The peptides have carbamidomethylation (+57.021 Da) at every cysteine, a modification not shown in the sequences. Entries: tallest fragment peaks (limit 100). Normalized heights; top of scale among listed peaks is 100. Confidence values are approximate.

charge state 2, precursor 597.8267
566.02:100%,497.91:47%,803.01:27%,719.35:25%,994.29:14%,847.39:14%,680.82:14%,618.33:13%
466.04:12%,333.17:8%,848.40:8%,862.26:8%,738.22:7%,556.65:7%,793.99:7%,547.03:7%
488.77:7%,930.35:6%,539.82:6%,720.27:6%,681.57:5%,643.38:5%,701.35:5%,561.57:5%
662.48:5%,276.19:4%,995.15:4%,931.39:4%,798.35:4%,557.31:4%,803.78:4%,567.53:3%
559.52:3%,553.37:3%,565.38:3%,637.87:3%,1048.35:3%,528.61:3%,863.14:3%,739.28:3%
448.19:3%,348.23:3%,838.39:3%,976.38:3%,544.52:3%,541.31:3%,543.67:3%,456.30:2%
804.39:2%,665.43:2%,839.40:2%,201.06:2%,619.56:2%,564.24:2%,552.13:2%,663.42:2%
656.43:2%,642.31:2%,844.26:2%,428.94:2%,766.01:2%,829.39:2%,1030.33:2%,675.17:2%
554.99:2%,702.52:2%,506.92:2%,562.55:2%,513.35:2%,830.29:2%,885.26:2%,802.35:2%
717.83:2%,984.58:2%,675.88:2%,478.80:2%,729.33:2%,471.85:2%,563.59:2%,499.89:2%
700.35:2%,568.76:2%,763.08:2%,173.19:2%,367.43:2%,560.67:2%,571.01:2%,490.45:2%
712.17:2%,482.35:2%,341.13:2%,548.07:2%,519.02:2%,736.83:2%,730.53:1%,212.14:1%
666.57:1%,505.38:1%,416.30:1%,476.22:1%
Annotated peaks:
333.17 → y3+
618.33 → y6+
719.35 → y7+
847.39 → y8+
994.29 → y9+
497.91 → y9++
201.06 → b2+
348.23 → b3+
862.26 → b8+
1048.35 → b10+
701.35 → y7-H2O+
829.39 → y8-H2O+
976.38 → y9-H2O+
702.52 → y7-H2O+ M+1
720.27 → y7+ M+1
848.40 → y8+ M+1
863.14 → b8+ M+1
995.15 → y9+ M+1
Best candidate: TVM(+15.99)KTGLDSVK
Confidence: very strong, 99%
PTMs: oxidation on M3
Formula: C50H91N13O18S
Explained intensity: 32%
Cleavages seen: 6 of 10
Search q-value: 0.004
Source protein: Ryanodine receptor 2 (Ryr2, E9Q401)
Organism: Mus musculus

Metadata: This one is from Mus musculus. Sample conditions: material: heart ventricle lysate. Digested with trypsin. Instrument = LTQ Orbitrap Discovery; fragmentation = CID. Expect fragment mass errors of up to 0.5 m/z.